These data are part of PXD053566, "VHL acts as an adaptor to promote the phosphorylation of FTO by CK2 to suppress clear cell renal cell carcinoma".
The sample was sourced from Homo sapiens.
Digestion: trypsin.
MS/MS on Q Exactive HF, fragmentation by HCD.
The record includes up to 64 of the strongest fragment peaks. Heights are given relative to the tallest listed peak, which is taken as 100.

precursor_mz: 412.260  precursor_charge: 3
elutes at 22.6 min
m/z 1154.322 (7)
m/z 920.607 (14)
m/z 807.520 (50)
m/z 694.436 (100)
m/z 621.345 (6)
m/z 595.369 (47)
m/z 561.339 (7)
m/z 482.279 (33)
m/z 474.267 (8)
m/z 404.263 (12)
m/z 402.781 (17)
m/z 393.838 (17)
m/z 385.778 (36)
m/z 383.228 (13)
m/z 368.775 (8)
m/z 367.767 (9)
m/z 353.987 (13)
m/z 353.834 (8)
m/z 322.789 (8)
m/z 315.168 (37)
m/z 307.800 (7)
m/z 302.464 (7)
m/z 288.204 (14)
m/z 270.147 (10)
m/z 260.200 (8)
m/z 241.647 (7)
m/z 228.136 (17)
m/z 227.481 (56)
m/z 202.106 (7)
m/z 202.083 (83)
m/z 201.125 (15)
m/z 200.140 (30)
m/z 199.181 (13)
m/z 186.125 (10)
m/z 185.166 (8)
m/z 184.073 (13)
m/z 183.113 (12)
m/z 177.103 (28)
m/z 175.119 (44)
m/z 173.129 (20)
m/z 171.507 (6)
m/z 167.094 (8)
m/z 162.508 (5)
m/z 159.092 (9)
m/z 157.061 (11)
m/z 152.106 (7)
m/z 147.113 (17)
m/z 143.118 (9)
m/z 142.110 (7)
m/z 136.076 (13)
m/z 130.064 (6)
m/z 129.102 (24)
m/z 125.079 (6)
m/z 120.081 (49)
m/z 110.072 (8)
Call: ISNLIVLH[Carbamidomethyl]LR [probable]
Modifications: carbamidomethylation on H8 | Elemental formula: C56H99N17O14 | Calculated monoisotopic mass: 1233.7557 Da | Explained intensity: 54% | Backbone bonds with an ion: 9 of 9 | Protein: DNA replication licensing factor MCM6 (MCM6, Q14566) | Position in protein: 723-732 | Observed mass: 1233.758 Da | Residues whose order the peaks leave open: none
Annotated peaks: 110.072 [Imm-H]; 173.129 [a2]; 175.119 [y1]; 183.113 [b2-H2O]; 184.073 [int SN-H2O]; 200.140 [int NL-CO]; 201.125 [b2]; 202.083 [int SN]; 228.136 [int NL]; 241.647 [y3²⁺]; 288.204 [y2]; 315.168 [b3]; 404.263 [y6²⁺]; 482.279 [y3]; 561.339 [y9²⁺]; 595.369 [y4]; 694.436 [y5]; 807.520 [y6]; 920.607 [y7]